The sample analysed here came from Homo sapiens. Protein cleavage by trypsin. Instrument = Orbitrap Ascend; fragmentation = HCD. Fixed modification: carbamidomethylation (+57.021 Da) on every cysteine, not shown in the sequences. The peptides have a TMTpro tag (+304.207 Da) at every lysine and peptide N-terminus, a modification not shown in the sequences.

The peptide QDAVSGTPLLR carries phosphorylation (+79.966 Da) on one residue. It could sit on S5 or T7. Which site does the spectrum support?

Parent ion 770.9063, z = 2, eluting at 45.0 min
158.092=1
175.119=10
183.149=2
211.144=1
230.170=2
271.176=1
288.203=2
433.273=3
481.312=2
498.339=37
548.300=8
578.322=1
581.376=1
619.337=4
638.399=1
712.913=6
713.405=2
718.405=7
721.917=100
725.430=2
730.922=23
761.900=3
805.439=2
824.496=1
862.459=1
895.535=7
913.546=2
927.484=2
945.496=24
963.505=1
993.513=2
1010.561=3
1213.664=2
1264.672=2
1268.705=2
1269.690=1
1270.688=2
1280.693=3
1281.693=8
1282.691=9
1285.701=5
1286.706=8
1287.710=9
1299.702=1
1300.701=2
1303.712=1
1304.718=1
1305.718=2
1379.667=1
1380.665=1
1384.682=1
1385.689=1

T7 carries the modification: QDAVSGT[+79.9663]PLLR. Agreement with b5+ at 805.439 and b6+ at 862.459 is found for T7 but not for S5.

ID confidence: very high, 99%
Ions assigned: 158.09 (y1-NH3+); 175.12 (y1+); 183.15 (int(PL-CO)); 211.14 (int(PL)); 271.18 (y2-NH3+); 288.20 (y2+); 433.27 (b1+); 481.31 (y4-NH3+); 498.34 (y4+); 548.30 (b2+); 581.38 (y5-H3PO4+); 619.34 (b3+); 638.40 (y6-H3PO4+); 718.41 (b4+); 721.92 (parent-H3PO4++); 725.43 (y7-H3PO4+); 761.90 (parent-H2O++); 805.44 (b5+); 824.50 (y8-H3PO4+); 862.46 (b6+); 895.54 (y9-H3PO4+); 945.50 (b7-H3PO4+); 993.51 (y9+); 1010.56 (y10-H3PO4+); 1268.71 (b10-H3PO4+)